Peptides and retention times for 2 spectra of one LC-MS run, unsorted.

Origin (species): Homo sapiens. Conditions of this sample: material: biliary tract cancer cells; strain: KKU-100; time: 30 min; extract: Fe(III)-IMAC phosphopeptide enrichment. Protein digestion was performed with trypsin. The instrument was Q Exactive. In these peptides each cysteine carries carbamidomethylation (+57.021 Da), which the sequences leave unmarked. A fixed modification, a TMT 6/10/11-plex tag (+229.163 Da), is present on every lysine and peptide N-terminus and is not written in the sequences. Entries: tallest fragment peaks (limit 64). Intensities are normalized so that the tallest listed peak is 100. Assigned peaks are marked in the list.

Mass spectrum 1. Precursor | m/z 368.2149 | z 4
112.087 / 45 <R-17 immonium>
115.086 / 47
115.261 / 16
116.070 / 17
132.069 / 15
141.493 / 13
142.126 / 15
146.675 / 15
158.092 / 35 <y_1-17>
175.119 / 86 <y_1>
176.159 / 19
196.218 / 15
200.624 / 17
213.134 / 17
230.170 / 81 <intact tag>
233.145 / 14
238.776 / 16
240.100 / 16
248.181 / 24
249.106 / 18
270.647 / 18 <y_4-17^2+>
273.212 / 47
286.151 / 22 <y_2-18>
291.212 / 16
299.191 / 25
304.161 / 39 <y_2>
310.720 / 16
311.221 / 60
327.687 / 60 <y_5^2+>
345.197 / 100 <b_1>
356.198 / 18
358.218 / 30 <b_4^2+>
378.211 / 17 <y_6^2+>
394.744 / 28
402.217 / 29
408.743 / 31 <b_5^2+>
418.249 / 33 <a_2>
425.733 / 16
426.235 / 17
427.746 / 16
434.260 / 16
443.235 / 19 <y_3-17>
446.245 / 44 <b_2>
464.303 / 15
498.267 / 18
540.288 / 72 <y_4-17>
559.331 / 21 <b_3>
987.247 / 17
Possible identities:
#1 DTLRTPPRER 99%
Eluted at 35.0 min

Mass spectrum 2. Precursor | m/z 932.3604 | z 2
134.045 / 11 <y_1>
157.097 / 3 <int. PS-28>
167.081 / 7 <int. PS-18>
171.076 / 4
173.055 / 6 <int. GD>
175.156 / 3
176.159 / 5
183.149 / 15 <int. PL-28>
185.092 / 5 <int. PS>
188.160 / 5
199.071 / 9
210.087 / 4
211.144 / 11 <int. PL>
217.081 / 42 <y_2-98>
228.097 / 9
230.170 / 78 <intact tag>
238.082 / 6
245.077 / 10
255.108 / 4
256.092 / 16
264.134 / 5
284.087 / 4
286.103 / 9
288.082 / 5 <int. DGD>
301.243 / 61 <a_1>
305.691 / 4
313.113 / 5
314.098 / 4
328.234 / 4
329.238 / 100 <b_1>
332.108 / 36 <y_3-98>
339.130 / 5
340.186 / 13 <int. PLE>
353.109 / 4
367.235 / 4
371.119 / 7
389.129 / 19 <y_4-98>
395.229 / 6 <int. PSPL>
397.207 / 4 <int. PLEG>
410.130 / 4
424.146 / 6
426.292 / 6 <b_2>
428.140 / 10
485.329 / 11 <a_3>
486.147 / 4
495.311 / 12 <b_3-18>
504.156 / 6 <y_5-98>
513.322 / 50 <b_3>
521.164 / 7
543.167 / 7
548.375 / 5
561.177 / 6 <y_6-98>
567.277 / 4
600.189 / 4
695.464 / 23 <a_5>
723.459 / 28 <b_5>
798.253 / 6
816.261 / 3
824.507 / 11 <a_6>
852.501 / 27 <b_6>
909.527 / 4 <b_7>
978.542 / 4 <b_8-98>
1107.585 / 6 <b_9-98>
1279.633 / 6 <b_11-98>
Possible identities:
#1 VPSPLEGS[+79.9663]EGDGDT[+79.9663]D 99%
Eluted at 74.2 min